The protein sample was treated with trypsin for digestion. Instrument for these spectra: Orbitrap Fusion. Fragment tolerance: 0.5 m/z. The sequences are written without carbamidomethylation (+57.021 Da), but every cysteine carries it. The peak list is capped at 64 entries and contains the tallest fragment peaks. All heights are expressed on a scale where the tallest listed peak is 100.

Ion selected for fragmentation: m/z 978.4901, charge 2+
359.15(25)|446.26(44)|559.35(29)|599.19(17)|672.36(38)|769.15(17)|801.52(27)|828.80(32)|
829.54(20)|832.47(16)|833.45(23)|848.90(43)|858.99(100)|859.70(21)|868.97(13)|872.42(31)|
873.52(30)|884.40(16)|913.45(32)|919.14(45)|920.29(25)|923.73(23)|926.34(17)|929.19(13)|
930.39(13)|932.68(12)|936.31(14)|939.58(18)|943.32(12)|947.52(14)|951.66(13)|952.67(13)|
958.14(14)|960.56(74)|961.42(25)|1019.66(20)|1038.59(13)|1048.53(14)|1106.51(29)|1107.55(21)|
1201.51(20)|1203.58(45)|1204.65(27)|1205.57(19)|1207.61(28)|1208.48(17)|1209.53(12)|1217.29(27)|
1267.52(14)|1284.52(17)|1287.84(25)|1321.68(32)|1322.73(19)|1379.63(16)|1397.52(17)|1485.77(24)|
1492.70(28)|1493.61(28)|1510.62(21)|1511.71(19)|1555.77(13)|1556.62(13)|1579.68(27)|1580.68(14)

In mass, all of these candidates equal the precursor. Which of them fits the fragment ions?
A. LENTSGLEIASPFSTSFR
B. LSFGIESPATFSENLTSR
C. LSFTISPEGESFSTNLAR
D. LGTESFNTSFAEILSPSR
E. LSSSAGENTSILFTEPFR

D, namely LGTESFNTSFAEILSPSR.

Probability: 0.99
What each peak is: 359.15 (y3); 446.26 (y4); 559.35 (y5); 672.36 (y6); 801.52 (y7); 872.42 (y8); 1019.66 (y9); 1106.51 (y10); 1207.61 (y11); 1321.68 (y12); 1555.77 (y14); 1284.52 (b12); 1397.52 (b13); 1510.62 (b14); 1267.52 (b12-NH3); 1379.63 (b13-H2O); 1492.70 (b14-H2O); 1493.61 (b14-NH3); 1579.68 (b15-H2O); 1107.55 (y10 13C); 1208.48 (y11 13C); 1322.73 (y12 13C); 1511.71 (b14 13C); 1556.62 (y14 13C)